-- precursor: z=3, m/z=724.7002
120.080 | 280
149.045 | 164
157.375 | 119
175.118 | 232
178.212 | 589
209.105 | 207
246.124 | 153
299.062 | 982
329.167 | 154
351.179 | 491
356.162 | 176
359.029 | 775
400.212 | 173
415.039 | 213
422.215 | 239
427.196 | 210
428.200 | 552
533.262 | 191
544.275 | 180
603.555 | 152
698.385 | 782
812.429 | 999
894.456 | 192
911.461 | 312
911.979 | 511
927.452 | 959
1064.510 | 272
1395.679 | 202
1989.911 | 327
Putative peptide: [Carbamyl]-VAHAMLLDLTHDNPSPLER [0.35]; or something else [0.65]
Observed mass: 2171.079 Da
Annotation: 175.118 [y1]; 698.385 [y6]; 812.429 [y7]; 927.452 [y8]; 1064.510 [y9]; 911.461 [y16 2+]; 351.179 [b3]; 422.215 [b4]; 894.456 [b8]; 400.212 [y3-NH3]; 209.105 [AH internal]

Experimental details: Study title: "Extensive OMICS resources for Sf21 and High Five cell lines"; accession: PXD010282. The study covers Spodoptera frugiperda and Trichoplusia ni. Experimental condition: strain: High Five; material: cells; extract: tryptic peptides, high pH reversed-phase prefractionated; method: MaxQuant Andromeda peak list, HCD FTMS. The peptides result from digestion with trypsin. The software merged each recognised isotope cluster into one peak at charge 1.